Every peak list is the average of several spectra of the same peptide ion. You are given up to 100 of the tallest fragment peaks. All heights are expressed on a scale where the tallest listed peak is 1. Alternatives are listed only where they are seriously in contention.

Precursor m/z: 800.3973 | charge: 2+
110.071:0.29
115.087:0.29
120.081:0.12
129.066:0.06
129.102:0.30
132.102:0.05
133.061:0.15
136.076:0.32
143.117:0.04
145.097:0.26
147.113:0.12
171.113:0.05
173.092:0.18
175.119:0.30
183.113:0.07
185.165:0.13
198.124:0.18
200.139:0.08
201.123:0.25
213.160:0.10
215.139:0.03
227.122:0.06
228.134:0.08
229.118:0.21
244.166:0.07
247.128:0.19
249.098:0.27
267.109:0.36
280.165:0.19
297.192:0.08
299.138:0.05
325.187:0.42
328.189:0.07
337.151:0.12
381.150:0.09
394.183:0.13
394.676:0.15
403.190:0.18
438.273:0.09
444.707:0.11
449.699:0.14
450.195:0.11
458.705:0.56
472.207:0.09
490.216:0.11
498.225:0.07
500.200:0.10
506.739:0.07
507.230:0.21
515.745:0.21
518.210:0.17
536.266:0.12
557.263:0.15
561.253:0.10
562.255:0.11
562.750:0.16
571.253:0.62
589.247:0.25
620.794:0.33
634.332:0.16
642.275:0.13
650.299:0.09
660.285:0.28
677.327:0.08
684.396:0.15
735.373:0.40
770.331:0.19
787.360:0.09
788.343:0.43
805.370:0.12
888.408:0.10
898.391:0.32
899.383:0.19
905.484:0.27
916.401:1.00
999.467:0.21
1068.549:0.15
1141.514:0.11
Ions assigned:
132.102: y1
247.128: y2
684.396: y6
267.109: b2
381.150: b3
518.210: b4
589.247: b5
660.285: b6
788.343: b7
394.676: b7++
916.401: b8
458.705: b8++
507.230: b9++
1141.514: b10
620.794: b11++
229.118: y2-H2O
249.098: b2-H2O
500.200: b4-H2O
642.275: b6-H2O
770.331: b7-H2O
898.391: b8-H2O
899.383: b8-NH3
449.699: b8-H2O++
450.195: b8-NH3++
498.225: b9-H2O++
562.255: b10-H2O++
562.750: b10-NH3++
490.216: a4
561.253: a5
888.408: a8
185.165: int. VL-CO
200.139: int. QV-CO
213.160: int. VL
228.134: int. QV
325.187: int. PQV
328.189: int. VLD
394.183: int. NHAA
438.273: int. PQVL
110.071: imm. H
Matches:
- EHNHAAQQPQVLDI, probability 0.99
Modifications: none | Elemental formula: C68H106N22O23 | Cleavages seen: 12 of 13 | From protein: Large ribosomal subunit protein uL13 (rplM, P0AA10) | Protein positions: 129-142 | Taxon: Escherichia coli | Order not shown by the fragments: E1-H2

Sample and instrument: The specimen is from Escherichia coli. The fragmentation method was HCD.